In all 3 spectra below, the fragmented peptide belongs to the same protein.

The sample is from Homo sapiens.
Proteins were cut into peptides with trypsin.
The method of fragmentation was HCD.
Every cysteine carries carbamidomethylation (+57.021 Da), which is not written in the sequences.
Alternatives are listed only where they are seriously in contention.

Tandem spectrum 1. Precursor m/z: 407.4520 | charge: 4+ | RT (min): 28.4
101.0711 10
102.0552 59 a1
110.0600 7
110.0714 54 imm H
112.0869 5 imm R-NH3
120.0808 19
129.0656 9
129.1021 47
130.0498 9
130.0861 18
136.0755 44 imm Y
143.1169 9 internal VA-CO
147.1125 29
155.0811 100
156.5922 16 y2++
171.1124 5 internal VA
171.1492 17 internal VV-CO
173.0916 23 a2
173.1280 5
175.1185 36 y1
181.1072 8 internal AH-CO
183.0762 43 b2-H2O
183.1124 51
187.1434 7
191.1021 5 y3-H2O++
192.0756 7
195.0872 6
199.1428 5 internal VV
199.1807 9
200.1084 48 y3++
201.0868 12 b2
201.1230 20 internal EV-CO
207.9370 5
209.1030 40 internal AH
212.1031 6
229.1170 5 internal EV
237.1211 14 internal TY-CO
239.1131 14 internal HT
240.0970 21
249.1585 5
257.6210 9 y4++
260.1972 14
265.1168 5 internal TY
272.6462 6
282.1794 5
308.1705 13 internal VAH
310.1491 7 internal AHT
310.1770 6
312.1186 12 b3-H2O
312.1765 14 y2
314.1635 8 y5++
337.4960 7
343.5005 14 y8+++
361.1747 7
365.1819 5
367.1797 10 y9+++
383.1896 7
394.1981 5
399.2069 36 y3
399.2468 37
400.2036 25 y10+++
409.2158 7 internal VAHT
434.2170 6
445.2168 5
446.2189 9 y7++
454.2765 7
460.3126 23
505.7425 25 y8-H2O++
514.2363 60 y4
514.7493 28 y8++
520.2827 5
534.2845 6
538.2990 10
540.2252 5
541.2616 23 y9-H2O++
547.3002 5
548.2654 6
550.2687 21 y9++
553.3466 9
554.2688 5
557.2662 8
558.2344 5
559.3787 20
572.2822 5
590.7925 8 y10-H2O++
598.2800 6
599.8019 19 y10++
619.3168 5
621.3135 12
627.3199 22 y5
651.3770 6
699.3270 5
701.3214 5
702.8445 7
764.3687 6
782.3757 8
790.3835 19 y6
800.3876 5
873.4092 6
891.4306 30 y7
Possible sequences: {"EAEVVAHTYLDSHR": "confident"}

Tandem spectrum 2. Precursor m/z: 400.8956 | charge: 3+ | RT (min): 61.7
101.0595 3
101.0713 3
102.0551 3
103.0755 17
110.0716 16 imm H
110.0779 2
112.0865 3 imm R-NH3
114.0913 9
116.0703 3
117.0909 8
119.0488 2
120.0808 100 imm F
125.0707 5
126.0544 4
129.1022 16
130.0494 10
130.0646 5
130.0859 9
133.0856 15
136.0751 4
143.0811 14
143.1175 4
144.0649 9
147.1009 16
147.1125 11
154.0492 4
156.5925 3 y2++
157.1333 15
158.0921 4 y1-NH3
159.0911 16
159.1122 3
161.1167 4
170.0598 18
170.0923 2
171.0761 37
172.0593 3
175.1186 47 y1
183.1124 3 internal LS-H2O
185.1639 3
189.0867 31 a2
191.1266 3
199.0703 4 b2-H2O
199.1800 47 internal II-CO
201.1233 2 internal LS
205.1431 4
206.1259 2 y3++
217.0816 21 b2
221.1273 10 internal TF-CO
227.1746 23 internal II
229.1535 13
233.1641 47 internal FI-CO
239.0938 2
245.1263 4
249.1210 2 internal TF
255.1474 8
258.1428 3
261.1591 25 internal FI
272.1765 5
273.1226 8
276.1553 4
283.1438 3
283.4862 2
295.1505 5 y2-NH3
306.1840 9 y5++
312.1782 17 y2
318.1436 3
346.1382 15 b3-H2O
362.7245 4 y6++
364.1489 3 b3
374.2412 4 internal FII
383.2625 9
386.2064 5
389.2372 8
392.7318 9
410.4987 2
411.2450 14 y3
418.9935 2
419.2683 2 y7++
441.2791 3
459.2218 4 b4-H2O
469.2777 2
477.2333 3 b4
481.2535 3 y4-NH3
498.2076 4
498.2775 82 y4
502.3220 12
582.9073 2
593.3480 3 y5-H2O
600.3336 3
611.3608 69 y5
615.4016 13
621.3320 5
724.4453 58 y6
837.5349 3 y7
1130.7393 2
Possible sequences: {"N[Deamidated]TFIILSVHR": "confident"}

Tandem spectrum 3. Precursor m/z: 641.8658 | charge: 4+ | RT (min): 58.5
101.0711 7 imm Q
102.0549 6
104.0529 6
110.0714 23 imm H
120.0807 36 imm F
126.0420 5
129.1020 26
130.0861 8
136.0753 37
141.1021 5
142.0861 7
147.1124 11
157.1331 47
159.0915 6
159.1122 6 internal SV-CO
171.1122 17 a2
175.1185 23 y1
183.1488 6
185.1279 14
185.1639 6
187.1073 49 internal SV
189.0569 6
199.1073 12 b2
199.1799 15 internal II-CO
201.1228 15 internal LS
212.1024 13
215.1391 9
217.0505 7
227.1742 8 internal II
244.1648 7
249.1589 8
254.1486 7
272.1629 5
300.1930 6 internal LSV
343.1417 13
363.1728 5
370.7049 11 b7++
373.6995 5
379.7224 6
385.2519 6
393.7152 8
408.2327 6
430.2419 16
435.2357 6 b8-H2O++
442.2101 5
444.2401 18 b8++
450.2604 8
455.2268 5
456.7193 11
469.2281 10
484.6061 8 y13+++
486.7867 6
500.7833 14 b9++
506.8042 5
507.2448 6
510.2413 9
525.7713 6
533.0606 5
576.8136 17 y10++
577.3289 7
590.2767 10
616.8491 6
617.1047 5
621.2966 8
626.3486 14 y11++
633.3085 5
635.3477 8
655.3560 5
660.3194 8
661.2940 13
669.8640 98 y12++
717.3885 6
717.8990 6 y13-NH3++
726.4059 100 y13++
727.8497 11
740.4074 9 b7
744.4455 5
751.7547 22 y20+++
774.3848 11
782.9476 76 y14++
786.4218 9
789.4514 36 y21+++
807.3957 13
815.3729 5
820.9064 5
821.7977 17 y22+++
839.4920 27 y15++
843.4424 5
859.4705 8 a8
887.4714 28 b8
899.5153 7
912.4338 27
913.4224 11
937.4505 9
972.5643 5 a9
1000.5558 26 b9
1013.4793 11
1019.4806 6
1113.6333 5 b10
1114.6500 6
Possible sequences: {"TPIGRNTFIILSVHRDATGQVLR": "confident"}

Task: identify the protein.
Cilia- and flagella-associated protein 161 (CFAP161, Q6P656).

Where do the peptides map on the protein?
TPIGRNTFIILSVHRDATGQVLR (120-142), NTFIILSVHR (125-134), EAEVVAHTYLDSHR (243-256).

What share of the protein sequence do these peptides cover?
Sequence coverage: 37/301 residues, 12%.